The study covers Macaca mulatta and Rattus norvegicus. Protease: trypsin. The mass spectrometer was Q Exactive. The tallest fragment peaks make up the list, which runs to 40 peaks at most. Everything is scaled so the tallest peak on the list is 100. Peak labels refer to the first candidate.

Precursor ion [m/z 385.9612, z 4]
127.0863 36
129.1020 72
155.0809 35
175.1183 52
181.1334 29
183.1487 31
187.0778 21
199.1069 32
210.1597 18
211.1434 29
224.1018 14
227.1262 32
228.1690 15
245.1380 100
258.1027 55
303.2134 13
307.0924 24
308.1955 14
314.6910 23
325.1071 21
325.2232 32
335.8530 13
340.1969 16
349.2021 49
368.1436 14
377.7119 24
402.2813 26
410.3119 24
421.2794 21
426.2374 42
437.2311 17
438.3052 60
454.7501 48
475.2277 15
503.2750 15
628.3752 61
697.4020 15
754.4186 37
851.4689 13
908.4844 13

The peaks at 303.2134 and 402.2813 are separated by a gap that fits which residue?
Subtraction gives 99.0679, which matches the residue mass of valine (V) (99.0684).

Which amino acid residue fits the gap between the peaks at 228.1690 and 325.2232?
Taking the difference yields 97.0542, in agreement with proline (P), residue mass 97.0528.

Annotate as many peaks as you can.
internal PG-CO 127.0863 | internal PG 155.0809 | y1 175.1183 | b2-H2O 210.1597 | b2-NH3 211.1434 | b2 228.1690 | y2 303.2134 | b3-NH3 308.1955 | y5++ 314.6910 | b3 325.2232 | y6-H3PO4++ 349.2021 | y7-H3PO4++ 377.7119 | y3 402.2813 | a4 410.3119 | b4-NH3 421.2794 | y8-H3PO4++ 426.2374 | b4 438.3052 | y9-H3PO4++ 454.7501 | y8++ 475.2277 | y10-H3PO4++ 503.2750 | y5 628.3752 | y6-H3PO4 697.4020 | y7-H3PO4 754.4186 | y8-H3PO4 851.4689 | y9-H3PO4 908.4844

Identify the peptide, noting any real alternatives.
KVPLPGPGS[Phospho]PEVKR
Match probability: 99%

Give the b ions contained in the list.
b2, b3 and b4.

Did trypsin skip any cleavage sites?
2 in total, after K1 and K13.

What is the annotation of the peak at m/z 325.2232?
The ion b3 accounts for m/z 325.2232: the first 3 residues (KVP), charge 1+.

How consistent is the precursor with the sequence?
The mass error is -1.1 ppm, as the calculated m/z is 385.9616.